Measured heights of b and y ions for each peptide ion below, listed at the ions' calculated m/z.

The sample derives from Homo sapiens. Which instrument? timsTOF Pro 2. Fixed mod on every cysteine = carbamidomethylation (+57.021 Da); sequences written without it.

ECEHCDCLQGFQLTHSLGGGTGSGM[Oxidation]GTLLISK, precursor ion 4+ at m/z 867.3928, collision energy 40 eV
347.229(100)[y3] 234.145(78)[y2] 511.781(72)[y10 2+] 540.292(69)[y11 2+]
1001.896(67)[b16 2+] 878.502(66)[y8] 1223.005(62)[b22 2+] 1397.060(60)[b26 2+]
731.466(55)[y7] 1079.577(53)[y11] 496.139(52)[b7 2+] 468.265(48)[y9 2+]
674.445(48)[y6] 1266.521(43)[b23 2+] 645.221(41)[b10 2+] 460.313(39)[y4]
552.681(39)[b8 2+] 647.837(39)[y14 2+] 1143.970(36)[b20 2+] 590.816(35)[y12 2+]
439.754(33)[y8 2+] 1232.413(32)[b9] 782.784(30)[b12 2+] 1318.662(29)[y26 2+]
1436.503(28)[b11] 1058.438(26)[b17 2+] 952.001(25)[y20 2+] 1289.434(25)[b10]
573.397(24)[y5] 616.710(22)[b9 2+] 556.182(20)[b4] 290.081(19)[b2]
716.213(19)[b5] 991.270(19)[b7] 1118.076(18)[y23 2+] 1295.031(18)[b24 2+]
935.523(17)[y9] 1368.549(17)[b25 2+] 1294.667(11)[y14] 1104.354(11)[b8]
718.755(10)[b11 2+] 1194.494(10)[b21 2+] 419.123(9)[b3] 831.240(9)[b6]
1086.948(9)[b18 2+] 839.326(8)[b13 2+] 1022.555(8)[y10] 1564.561(8)[b12]

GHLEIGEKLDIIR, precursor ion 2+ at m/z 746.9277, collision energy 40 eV
943.557(100)[y8] 607.320(83)[b6] 736.362(83)[b7] 308.172(78)[b3]
629.398(54)[y5] 1056.641(33)[y9] 550.298(32)[b5] 437.214(31)[b4]
1185.684(26)[y10] 1298.768(25)[y11] 195.088(12)[b2]

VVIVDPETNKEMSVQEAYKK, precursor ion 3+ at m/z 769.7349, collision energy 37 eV
891.441(100)[y15 2+] 998.488(60)[y17 2+] 438.271(53)[y3] 199.144(41)[b2]
948.954(38)[y16 2+] 312.228(32)[b3] 411.297(31)[b4] 526.324(26)[b5]
865.478(26)[y7] 606.800(26)[y10 2+] 1212.593(22)[y10] 638.351(19)[y5]
476.759(14)[y8 2+] 509.308(14)[y4] 778.393(13)[y13 2+] 952.510(13)[y8]
1083.550(12)[y9] 1224.647(11)[b11] 275.208(7)[y2] 1104.564(7)[y19 2+]
935.467(6)[b17 2+] 766.409(6)[y6] 1055.030(6)[y18 2+] 1454.731(6)[y12]

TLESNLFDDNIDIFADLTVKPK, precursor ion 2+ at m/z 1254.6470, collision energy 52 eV
572.377(100)[y5] 1359.788(85)[y12] 372.261(65)[y3] 1473.831(51)[y13]
685.461(50)[y6] 1246.704(46)[y11] 1588.858(32)[y14] 545.257(18)[b5]
658.341(16)[b6] 920.436(16)[b8] 1131.677(16)[y10]

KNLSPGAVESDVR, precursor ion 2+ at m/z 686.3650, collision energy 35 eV
356.229(100)[b3] 1129.585(66)[y11] 1016.501(50)[y10] 775.394(37)[y7]
274.187(35)[y2] 704.357(35)[y6] 443.261(32)[b4] 929.469(29)[y9]
1098.543(23)[b11] 668.373(11)[b7]

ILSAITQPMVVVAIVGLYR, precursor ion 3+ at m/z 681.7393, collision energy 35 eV
989.614(100)[y9] 720.440(90)[y6] 890.546(71)[y8] 727.435(39)[b7]
791.477(39)[y7] 508.288(16)[y4]

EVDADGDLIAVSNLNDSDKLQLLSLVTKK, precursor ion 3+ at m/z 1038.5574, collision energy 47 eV
1093.623(100)[y20 2+] 928.426(89)[b9] 815.342(84)[b8] 736.956(81)[y13 2+]
415.182(78)[b4] 1350.245(60)[y25 2+] 702.258(57)[b7] 376.255(48)[y3]
1206.707(38)[y22 2+] 1150.165(35)[y21 2+] 530.209(33)[b5] 1029.667(16)[y9]
1292.731(16)[y24 2+] 1443.277(16)[y27 2+]